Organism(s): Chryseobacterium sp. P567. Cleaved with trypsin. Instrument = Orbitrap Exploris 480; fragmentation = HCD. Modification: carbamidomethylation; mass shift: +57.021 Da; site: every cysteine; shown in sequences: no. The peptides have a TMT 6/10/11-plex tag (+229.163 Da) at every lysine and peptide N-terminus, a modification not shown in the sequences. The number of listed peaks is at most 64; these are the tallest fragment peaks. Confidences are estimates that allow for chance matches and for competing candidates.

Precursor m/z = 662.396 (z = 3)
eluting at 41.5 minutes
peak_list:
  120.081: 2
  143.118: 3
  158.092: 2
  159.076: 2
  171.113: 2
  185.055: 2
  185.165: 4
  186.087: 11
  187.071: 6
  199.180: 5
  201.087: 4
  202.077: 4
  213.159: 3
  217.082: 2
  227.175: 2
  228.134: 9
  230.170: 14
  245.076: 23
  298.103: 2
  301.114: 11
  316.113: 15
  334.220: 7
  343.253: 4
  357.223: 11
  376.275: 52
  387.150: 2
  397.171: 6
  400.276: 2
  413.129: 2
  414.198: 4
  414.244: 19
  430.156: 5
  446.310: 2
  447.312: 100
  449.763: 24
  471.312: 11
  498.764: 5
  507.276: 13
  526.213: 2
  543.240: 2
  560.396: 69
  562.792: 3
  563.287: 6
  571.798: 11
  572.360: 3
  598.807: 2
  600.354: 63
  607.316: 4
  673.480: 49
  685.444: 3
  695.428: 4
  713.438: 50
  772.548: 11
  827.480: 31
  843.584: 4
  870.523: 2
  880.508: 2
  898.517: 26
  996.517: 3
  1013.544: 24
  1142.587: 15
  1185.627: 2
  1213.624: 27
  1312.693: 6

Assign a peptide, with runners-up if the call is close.
LGAEINADEAVLLAK (confident)

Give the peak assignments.
143.118: internal AV-CO | 158.092: internal NA-CO | 159.076: internal AD-CO | 171.113: internal AV | 185.165: internal VL-CO | 186.087: internal NA | 187.071: internal AD | 199.180: internal LL-CO | 201.087: internal AE | 213.159: internal VL | 217.082: internal DE-CO | 227.175: internal LL | 228.134: internal IN | 230.170: whole tag | 245.076: internal DE | 298.103: internal ADE-H2O | 301.114: internal NAD | 316.113: internal ADE | 343.253: b1 | 376.275: y1 | 387.150: internal ADEA | 400.276: b2 | 414.198: internal INAD | 430.156: internal NADE | 447.312: y2 | 471.312: b3 | 560.396: y3 | 572.360: a4 | 600.354: b4 | 673.480: y4 | 685.444: a5 | 695.428: b5-H2O | 713.438: b5 | 772.548: y5 | 827.480: b6 | 843.584: y6 | 870.523: a7 | 880.508: b7-H2O | 898.517: b7 | 996.517: b8-NH3 | 1013.544: b8 | 1142.587: b9 | 1185.627: a10 | 1213.624: b10 | 1312.693: b11